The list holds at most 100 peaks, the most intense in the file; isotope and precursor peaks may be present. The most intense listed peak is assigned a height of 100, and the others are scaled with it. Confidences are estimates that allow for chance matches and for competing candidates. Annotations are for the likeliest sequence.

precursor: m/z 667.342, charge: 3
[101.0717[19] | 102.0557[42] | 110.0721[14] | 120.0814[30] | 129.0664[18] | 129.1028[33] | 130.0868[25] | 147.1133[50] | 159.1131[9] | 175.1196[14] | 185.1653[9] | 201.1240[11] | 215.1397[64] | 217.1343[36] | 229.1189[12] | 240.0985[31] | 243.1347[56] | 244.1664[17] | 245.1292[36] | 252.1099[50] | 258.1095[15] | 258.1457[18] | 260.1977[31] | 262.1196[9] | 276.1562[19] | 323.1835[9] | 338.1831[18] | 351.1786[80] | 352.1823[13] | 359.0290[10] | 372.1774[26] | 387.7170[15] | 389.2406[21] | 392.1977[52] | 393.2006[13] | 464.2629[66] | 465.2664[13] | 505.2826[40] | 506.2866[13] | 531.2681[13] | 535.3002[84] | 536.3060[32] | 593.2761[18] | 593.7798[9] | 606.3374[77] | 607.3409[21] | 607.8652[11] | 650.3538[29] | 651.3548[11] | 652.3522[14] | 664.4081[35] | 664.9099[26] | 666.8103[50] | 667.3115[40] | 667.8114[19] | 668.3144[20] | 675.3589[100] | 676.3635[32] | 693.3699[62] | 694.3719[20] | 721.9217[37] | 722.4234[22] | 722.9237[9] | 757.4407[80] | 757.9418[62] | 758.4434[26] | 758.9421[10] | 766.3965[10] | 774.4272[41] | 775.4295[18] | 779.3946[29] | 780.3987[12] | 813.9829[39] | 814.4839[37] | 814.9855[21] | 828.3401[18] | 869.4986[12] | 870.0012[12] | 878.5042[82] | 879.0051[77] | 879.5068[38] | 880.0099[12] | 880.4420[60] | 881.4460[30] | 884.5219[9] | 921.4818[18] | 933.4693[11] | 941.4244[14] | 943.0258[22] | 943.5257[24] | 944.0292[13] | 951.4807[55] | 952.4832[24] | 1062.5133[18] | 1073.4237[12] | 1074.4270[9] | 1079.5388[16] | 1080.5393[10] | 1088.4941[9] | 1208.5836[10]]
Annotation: 147.1133 -> y1, 276.1562 -> y2, 389.2406 -> y3, 650.3538 -> y5, 779.3946 -> y6, 880.4420 -> y7, 951.4807 -> y8, 1079.5388 -> y9, 1208.5836 -> y10, 252.1099 -> b2, 351.1786 -> b3, 464.2629 -> b4, 535.3002 -> b5, 606.3374 -> b6, 693.3699 -> b7, 921.4818 -> b9, 129.1028 -> y1-H2O, 130.0868 -> y1-NH3, 258.1457 -> y2-H2O, 933.4693 -> y8-H2O, 1062.5133 -> y9-NH3, 531.2681 -> y9-H2O 2+, 675.3589 -> b7-H2O, 338.1831 -> b7-H2O 2+, 774.4272 -> b8-H2O, 387.7170 -> b8-H2O 2+, 323.1835 -> a3, 201.1240 -> internal VE-CO, 215.1397 -> internal LE-CO, 229.1189 -> internal VE, 240.0985 -> internal EQ-H2O, 243.1347 -> internal LE, 258.1095 -> internal EQ, 262.1196 -> internal NF, 101.0717 -> immonium Q, 102.0557 -> immonium E, 110.0721 -> immonium H, 120.0814 -> immonium F, 352.1823 -> b3 M+1, 465.2664 -> b4 M+1, 536.3060 -> b5 M+1, 607.3409 -> b6 M+1, 651.3548 -> y5 M+1, 676.3635 -> b7-H2O M+1, 694.3719 -> b7 M+1, 775.4295 -> b8-H2O M+1, 780.3987 -> y6 M+1, 881.4460 -> y7 M+1, 952.4832 -> y8 M+1, 1080.5393 -> y9 M+1
What it could be:
1) (+43.01)-AHVLAASVEQATENFLEK - 0.99
PTMs: carbamylation on the N-terminus; Calculated mass: 1999.0011 Da; Bond coverage: 15 of 17; Protein's organism: Homo sapiens; Precursor neutral mass: 1999.004 Da

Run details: Organism of origin: Homo sapiens. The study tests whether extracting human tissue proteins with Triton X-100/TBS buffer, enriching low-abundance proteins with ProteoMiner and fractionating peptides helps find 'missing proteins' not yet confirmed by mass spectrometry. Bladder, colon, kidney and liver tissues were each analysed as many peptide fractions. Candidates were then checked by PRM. Experimental condition: material: bladder tissue; method: LC-MS/MS, Q Exactive HF. The digestion used trypsin. The method of fragmentation was HCD.